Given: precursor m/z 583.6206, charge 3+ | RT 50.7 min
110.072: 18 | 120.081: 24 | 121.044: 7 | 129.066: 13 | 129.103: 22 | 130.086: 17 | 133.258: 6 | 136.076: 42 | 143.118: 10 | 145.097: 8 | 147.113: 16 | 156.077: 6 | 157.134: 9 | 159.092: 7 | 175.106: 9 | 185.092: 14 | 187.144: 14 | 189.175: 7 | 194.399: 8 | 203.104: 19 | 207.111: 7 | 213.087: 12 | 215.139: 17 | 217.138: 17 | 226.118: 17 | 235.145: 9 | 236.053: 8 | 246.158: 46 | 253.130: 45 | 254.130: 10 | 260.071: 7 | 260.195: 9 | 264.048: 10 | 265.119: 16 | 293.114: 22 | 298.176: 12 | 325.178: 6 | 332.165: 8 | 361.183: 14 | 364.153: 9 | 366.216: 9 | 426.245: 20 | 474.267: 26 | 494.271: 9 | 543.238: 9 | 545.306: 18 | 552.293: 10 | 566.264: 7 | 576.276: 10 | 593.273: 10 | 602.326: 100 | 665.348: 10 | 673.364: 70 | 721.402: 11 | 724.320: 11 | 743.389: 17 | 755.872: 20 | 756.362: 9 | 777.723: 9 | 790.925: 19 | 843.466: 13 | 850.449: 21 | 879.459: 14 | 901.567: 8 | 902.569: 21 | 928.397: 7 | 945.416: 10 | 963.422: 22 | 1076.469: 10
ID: YEAPQTTDGLAGALDAR
How sure: confident
Theoretical neutral mass: 1747.8377 Da
Matched intensity: 36%
Backbone bonds with an ion: 10 of 16
Species: Mus musculus
Neutral mass: 1747.840 Da
Annotated peaks:
136.076 imm. Y
246.158 y2+
265.119 a2+
293.114 b2+
361.183 y3+
364.153 b3+
474.267 y4+
545.306 y5+
602.326 y6+
673.364 y7+
843.466 y9+
963.422 b9+

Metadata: Origin (species): Mus musculus. Experimental condition: material: primary myoblasts; genotype: floxed control (Tnf flox); time: 2 days differentiation; extract: cytoplasmic protein fraction. Digested with trypsin. Spectra from Orbitrap Exploris 480, fragmentation method HCD.